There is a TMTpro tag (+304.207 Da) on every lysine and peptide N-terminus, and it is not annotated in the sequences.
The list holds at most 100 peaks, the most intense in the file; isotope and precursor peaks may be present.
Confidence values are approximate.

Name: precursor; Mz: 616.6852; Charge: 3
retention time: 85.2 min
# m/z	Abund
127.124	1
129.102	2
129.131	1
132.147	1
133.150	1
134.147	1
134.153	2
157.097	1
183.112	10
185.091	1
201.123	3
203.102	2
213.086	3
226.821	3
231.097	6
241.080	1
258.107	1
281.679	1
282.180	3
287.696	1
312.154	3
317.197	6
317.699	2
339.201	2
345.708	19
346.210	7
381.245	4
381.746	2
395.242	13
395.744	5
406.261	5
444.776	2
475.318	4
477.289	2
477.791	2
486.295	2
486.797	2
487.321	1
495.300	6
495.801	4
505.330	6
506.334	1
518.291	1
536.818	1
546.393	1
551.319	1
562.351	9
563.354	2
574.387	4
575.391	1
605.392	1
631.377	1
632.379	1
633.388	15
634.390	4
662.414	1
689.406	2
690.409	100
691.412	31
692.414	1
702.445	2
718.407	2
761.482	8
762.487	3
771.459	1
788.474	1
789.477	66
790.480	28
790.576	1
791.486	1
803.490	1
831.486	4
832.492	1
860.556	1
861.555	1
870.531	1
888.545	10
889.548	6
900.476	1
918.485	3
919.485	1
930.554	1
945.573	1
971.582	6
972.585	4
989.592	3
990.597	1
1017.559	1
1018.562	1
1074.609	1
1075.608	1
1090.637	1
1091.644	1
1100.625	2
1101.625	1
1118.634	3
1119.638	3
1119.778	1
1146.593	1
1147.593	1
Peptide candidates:
1) LGVQEVEASIETLR | very likely
Elemental formula: C74[13C]7H139N19[15N]2O27
Calculated monoisotopic mass: 1847.0325 Da
Backbone bonds with an ion: 8 of 13
Measured neutral mass: 1847.034 Da
Order not fixed by the main ion series: L1-G2, E7-A8, E11-R14
Annotation:
reporter	127.124
reporter	129.131
reporter	132.147
reporter	133.150
reporter	134.147
reporter	134.153
b2	475.318
y4	518.291
a3	546.393
b3	574.387
b3 iso1	575.391
y5	631.377
y5 iso1	632.379
b4	702.445
y6	718.407
a5	803.490
b5	831.486
b5 iso1	832.492
y8-H2O	900.476
y8	918.485
y8 iso1	919.485
b6	930.554
y9	1017.559
y9 iso1	1018.562
y10	1146.593
y10 iso1	1147.593

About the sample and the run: The enzyme used for digestion was trypsin. Spectrometer: Orbitrap Fusion Lumos.